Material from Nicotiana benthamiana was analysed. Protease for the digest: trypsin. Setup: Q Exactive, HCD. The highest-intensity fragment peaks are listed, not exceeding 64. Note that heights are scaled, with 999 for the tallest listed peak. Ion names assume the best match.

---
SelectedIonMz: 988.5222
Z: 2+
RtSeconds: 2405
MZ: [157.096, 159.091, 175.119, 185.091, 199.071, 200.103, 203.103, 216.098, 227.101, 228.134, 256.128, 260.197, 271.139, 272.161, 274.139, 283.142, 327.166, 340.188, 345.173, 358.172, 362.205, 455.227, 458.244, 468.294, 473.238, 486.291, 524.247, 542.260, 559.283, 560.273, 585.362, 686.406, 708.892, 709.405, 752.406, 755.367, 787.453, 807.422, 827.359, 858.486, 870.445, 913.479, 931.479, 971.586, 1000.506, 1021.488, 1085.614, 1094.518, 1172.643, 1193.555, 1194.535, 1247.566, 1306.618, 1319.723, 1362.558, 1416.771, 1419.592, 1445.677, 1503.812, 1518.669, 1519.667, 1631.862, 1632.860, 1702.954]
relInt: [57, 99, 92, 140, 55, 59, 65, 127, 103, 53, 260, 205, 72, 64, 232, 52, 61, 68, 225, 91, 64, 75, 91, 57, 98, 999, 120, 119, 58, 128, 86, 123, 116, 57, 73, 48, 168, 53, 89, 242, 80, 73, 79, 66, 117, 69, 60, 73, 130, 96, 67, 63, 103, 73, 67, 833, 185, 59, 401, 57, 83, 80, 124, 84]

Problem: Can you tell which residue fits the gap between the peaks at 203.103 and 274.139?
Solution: The peaks are 71.036 apart, matching alanine (A) with residue mass 71.037.

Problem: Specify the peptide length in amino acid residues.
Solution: Residues: 19.

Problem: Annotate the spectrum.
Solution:
- 185.091: b2-H2O
- 200.103: int AQ
- 203.103: b2
- 216.098: int QS
- 227.101: int PE
- 228.134: int NI
- 256.128: b3-H2O
- 260.197: y2
- 271.139: int AAQ
- 274.139: b3
- 327.166: b4-H2O
- 340.188: int PEL
- 345.173: b4
- 358.172: int AAQS
- 455.227: b5-H2O
- 473.238: b5
- 486.291: y4
- 542.260: b6-H2O
- 559.283: int PFSNI
- 560.273: b6
- 585.362: y5
- 686.406: y6
- 708.892: y13++
- 752.406: y14++
- 787.453: y7
- 807.422: y15-H2O++
- 858.486: y8
- 971.586: y9
- 1085.614: y10
- 1172.643: y11
- 1319.723: y12
- 1416.771: y13
- 1503.812: y14
- 1631.862: y15
- 1632.860: y15 13C

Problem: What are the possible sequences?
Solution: TTAAQSPFSNIATTVPELK
Match confidence: 99%